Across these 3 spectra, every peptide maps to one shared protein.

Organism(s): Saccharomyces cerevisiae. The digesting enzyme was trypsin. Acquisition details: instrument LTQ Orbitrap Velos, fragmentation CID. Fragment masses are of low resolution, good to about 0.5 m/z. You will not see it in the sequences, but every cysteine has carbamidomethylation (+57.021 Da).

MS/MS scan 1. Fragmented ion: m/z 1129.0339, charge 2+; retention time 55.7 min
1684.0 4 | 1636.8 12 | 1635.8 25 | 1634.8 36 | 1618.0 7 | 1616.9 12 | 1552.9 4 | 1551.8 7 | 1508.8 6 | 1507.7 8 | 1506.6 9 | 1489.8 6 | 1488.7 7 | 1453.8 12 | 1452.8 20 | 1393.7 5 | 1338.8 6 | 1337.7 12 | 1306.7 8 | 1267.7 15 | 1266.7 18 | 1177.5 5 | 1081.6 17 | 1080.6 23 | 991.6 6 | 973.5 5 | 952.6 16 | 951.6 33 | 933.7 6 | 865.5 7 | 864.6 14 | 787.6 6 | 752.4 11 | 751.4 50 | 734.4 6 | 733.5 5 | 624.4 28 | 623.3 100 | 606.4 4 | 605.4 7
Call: TSSWLMVDAWESLQPSYTR 99%
Fragment assignments: 623.3 [y5], 751.4 [y6], 864.6 [y7], 951.6 [y8], 1080.6 [y9], 1266.7 [y10], 1337.7 [y11], 1452.8 [y12], 1551.8 [y13], 1177.5 [b10], 1306.7 [b11], 1393.7 [b12], 1506.6 [b13], 1634.8 [b14], 605.4 [y5-H2O], 733.5 [y6-H2O], 734.4 [y6-NH3], 973.5 [b9-H2O], 1488.7 [b13-H2O], 1616.9 [b14-H2O], 624.4 [y5 M+1], 752.4 [y6 M+1], 865.5 [y7 M+1], 952.6 [y8 M+1], 1081.6 [y9 M+1], 1267.7 [y10 M+1], 1338.8 [y11 M+1], 1453.8 [y12 M+1], 1489.8 [b13-H2O M+1], 1507.7 [b13 M+1], 1552.9 [y13 M+1], 1618.0 [b14-H2O M+1], 1635.8 [b14 M+1]

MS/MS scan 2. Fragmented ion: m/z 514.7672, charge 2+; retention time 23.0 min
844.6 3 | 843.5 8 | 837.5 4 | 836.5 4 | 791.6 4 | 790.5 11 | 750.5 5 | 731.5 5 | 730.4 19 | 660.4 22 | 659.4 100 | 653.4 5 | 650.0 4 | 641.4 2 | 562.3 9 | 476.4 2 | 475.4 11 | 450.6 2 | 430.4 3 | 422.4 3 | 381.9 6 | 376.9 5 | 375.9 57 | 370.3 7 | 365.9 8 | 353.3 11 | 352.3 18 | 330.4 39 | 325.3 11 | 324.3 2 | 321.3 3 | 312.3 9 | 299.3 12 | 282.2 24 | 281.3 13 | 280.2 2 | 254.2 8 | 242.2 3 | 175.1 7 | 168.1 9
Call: QGLAPSYHR 99%
Fragment assignments: 175.1 [y1], 312.3 [y2], 475.4 [y3], 562.3 [y4], 659.4 [y5], 330.4 [y5^2], 730.4 [y6], 365.9 [y6^2], 843.5 [y7], 422.4 [y7^2], 299.3 [b3], 370.3 [b4], 641.4 [y5-H2O], 168.1 [b2-H2O], 281.3 [b3-H2O], 282.2 [b3-NH3], 352.3 [b4-H2O], 836.5 [b8-H2O], 837.5 [b8-NH3], 476.4 [y3 M+1], 660.4 [y5 M+1], 731.5 [y6 M+1], 844.6 [y7 M+1]

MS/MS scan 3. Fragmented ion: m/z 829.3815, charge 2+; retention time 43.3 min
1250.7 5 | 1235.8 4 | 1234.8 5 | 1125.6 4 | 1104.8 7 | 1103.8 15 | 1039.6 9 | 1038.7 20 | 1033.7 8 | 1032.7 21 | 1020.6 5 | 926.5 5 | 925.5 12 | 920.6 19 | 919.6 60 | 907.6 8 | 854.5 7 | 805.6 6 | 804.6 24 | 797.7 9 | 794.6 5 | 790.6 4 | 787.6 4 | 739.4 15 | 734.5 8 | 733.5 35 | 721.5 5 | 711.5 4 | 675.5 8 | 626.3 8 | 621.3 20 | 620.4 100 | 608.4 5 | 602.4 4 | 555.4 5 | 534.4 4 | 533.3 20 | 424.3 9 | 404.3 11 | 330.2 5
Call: M(ox)FEMALDAISEQTR 85% or MFEM(ox)ALDAISEQTR 15%
These differ only in where the modification sits.
Fragment assignments (first sequence): 404.3 [y3], 533.3 [y4], 620.4 [y5], 733.5 [y6], 804.6 [y7], 919.6 [y8], 1032.7 [y9], 1103.8 [y10], 1234.8 [y11], 424.3 [b3], 555.4 [b4], 626.3 [b5], 739.4 [b6], 854.5 [b7], 925.5 [b8], 1038.7 [b9], 1125.6 [b10], 602.4 [y5-H2O], 787.6 [y7-NH3], 608.4 [b5-H2O], 721.5 [b6-H2O], 907.6 [b8-H2O], 1020.6 [b9-H2O], 711.5 [a6], 534.4 [y4 M+1], 621.3 [y5 M+1], 734.5 [y6 M+1], 805.6 [y7 M+1], 920.6 [y8 M+1], 926.5 [b8 M+1], 1033.7 [y9 M+1], 1039.6 [b9 M+1], 1104.8 [y10 M+1], 1235.8 [y11 M+1]

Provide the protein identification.
Nicotinamide/nicotinic acid mononucleotide adenylyltransferase 1 (NMA1, Q06178).

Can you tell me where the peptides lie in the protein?
MFEMALDAISEQTR (184-197), QGLAPSYHR (215-223), TSSWLMVDAWESLQPSYTR (234-252).

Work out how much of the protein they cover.
42 of 401 residues; coverage 10%.